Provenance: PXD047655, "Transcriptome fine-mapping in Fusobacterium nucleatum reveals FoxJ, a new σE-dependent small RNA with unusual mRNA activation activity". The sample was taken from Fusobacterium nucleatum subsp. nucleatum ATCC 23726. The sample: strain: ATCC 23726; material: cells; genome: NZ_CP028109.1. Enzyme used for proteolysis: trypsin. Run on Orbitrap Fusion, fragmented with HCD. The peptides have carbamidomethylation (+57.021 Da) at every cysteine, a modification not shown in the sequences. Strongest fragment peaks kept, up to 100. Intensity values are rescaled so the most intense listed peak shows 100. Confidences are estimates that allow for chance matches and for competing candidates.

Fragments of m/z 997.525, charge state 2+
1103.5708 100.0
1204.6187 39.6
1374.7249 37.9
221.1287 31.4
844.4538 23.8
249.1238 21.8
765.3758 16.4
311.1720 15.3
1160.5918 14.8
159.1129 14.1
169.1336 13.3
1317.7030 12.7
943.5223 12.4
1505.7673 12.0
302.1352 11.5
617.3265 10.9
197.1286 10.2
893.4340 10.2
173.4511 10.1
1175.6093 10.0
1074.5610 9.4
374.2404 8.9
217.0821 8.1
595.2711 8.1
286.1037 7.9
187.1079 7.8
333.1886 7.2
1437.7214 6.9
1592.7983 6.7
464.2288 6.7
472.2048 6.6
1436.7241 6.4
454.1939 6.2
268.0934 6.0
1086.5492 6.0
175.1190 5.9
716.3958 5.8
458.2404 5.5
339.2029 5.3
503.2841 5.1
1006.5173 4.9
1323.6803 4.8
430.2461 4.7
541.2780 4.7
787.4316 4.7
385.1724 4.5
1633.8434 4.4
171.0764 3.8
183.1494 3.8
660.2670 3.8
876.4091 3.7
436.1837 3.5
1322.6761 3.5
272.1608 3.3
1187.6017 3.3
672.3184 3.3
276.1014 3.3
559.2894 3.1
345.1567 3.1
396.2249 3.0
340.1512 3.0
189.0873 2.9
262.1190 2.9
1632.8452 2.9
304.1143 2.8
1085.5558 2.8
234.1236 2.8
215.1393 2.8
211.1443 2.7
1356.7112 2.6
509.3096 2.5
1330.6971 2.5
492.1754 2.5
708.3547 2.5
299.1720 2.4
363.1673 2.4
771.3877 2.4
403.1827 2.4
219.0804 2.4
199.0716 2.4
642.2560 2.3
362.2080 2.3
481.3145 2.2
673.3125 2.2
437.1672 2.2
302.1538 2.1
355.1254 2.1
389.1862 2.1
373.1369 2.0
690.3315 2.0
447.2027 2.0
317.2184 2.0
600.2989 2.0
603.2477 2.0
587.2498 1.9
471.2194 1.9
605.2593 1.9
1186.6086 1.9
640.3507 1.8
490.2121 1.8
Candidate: TFLPVNFTMVGAVNEGGIK (99%)
Modified residues: none | Intensity explained: 29% | Backbone bonds with an ion: 14 of 18 | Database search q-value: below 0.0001 | Protein match: Lipoprotein (HMPREF0397_0096, D5RA61) | Position in protein: 199-217 | Taxon: Fusobacterium nucleatum | Neutral mass: 1993.035 Da
Peak identities:
mz,ion
317.2184,y3
374.2404,y4
503.2841,y5
617.3265,y6
716.3958,y7
787.4316,y8
844.4538,y9
943.5223,y10
1074.5610,y11
1175.6093,y12
1322.6761,y13
1436.7241,y14
1632.8452,y16
249.1238,b2
362.2080,b3
600.2989,y6-NH3
221.1287,a2
311.1720,internal PVN
345.1567,internal NFT-H2O
363.1673,internal NFT
389.1862,internal TMVG
458.2404,internal PVNF
559.2894,internal PVNFT
690.3315,internal PVNFTM
1323.6803,y13 isotope
1437.7214,y14 isotope
1633.8434,y16 isotope